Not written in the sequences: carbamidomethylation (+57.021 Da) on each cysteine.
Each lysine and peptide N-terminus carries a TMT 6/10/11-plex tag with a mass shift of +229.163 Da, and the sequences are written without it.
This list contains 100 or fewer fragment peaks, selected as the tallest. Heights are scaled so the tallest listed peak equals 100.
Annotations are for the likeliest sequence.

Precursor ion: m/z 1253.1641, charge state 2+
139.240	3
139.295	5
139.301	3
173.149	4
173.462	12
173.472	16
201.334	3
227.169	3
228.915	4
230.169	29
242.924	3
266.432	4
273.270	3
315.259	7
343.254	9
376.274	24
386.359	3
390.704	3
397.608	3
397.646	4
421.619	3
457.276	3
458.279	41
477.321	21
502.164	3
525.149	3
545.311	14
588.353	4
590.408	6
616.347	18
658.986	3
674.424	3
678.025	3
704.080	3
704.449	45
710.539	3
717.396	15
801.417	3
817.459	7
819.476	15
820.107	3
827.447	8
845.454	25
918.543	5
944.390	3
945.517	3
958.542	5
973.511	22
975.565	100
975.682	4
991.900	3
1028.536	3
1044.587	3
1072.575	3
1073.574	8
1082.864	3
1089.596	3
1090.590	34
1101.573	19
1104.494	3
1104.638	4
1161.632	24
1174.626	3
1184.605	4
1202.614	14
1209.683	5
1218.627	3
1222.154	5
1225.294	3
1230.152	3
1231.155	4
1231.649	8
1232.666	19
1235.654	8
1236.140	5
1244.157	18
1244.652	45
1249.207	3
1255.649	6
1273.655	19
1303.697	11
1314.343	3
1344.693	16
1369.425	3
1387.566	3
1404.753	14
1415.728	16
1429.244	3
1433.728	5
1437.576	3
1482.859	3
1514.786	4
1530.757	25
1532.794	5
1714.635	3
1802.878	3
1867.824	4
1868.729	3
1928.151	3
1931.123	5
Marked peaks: 376.274 y1 +K; 477.321 y2 +T; 590.408 y3 +L; 704.449 y4 +N; 819.476 y5 +D; 918.543 y6 +V; 975.565 y7 +G; 1090.590 y8 +N(+0.98); 1161.632 y9 +A; 1232.666 y10 +A; 1303.697 y11 +A; 1404.753 y12 +T; 1532.794 y13 +Q; 343.254 b1 +L; 458.279 b2 +D; 545.311 b3 +S; 616.347 b4 +A; 717.396 b5 +T; 845.454 b6 +Q; 973.511 b7 +Q; 1101.573 b8 +Q; 1202.614 b9 +T; 1273.655 b10 +A; 1344.693 b11 +A; 1415.728 b12 +A; 1530.757 b13 +N(+0.98); 958.542 y7-NH3; 1072.575 y8-H2O; 1514.786 y13-H2O; 827.447 b6-H2O; 1184.605 b9-H2O; 1255.649 b10-H2O; 315.259 a1; 588.353 a4; 817.459 a6; 945.517 a7; 1073.574 a8; 1174.626 a9; 1244.157 parent-H2O^2; 1244.652 parent-NH3^2; 230.169 tag ion
Ranked matches:
#1 LDSATQQQTAAAN(+0.98)GVDNLTK - 99%
PTMs: deamidation on N13 | Precursor mass error: +0.5 ppm | Intensity explained: 76% | Backbone bonds with an ion: 19 of 19 | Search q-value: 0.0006 | From protein: Uncharacterized protein (CTHT_0001800, G0RZ59) | Protein positions: 389-408 | Species: Chaetomium thermophilum | Order not shown by the fragments: none

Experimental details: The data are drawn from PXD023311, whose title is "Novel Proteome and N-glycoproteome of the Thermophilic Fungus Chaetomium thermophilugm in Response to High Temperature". The biological material was derived from Thermochaetoides thermophila. Conditions of this sample: strain: CGMCC 3.17990; material: mycelium; medium: CCM medium; time: 3 days growth; temperature: 30, 50 and 55 °C mixed in one TMT set; fraction: 10. The protease used was trypsin. The peptide ions were fragmented by HCD; the mass spectrometer was Q Exactive Plus.